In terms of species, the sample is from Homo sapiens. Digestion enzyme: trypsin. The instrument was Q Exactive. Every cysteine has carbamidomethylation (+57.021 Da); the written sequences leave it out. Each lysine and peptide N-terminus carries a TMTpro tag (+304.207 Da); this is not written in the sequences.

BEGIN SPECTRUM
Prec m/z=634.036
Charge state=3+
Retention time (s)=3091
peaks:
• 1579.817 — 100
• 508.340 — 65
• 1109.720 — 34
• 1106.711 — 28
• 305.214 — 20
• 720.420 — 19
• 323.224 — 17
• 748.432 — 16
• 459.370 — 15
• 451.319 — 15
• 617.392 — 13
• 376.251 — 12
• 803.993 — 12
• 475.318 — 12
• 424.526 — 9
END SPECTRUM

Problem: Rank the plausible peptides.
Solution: AQLMLRYPDGK (confident)

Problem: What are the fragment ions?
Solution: 508.340 is y2, 305.214 is whole tag, 720.420 is y4, 748.432 is b4, 451.319 is y1, 617.392 is b3, 376.251 is b1

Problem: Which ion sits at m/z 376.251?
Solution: The ion b1 accounts for m/z 376.251: the first residue (A), charge 1+.

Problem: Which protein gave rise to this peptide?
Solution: UBX domain-containing protein 7 (UBXN7, O94888), residues 413 to 423.